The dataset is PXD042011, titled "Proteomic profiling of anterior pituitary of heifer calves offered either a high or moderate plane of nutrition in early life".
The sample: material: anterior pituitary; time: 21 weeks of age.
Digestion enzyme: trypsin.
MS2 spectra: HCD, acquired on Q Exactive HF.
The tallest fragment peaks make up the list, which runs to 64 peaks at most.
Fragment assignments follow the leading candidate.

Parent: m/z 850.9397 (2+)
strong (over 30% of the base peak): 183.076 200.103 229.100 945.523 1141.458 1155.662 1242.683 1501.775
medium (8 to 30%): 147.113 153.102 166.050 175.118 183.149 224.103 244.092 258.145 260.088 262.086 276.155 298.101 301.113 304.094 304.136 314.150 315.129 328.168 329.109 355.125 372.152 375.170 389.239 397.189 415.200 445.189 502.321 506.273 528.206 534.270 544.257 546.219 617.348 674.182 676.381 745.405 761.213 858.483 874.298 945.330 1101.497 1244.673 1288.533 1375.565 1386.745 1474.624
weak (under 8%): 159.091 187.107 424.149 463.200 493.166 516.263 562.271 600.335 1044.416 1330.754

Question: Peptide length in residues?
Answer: Number of residues: 16.

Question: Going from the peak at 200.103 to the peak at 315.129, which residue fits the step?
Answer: Measured gap 115.026 versus residue mass 115.027: a match to aspartate (D).

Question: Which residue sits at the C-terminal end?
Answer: K = lysine.

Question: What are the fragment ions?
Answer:
ion	m/z
y1 +K	147.11
y2 +E	276.16
y3 +I	389.24
y4 +L	502.32
y5 +D	617.35
y6 +Q	745.41
y7 +L	858.48
y8 +S	945.52
y10 +PL	1155.66
y11 +S	1242.68
y13 +GS	1386.75
y14 +D	1501.78
b2 +AQ	200.10
b3 +D	315.13
b4 +G	372.15
b6 +SS	546.22
y2-H2O	258.15
b2-NH3	183.08
b3-NH3	298.10
b4-NH3	355.13
b6-H2O	528.21
internal-QD	244.09
internal-DGS	260.09
internal-QDG	301.11

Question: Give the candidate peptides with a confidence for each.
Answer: AQDGSSPLSLQDLIEK
Match confidence: near certain, 99%
Runners-up: none in contention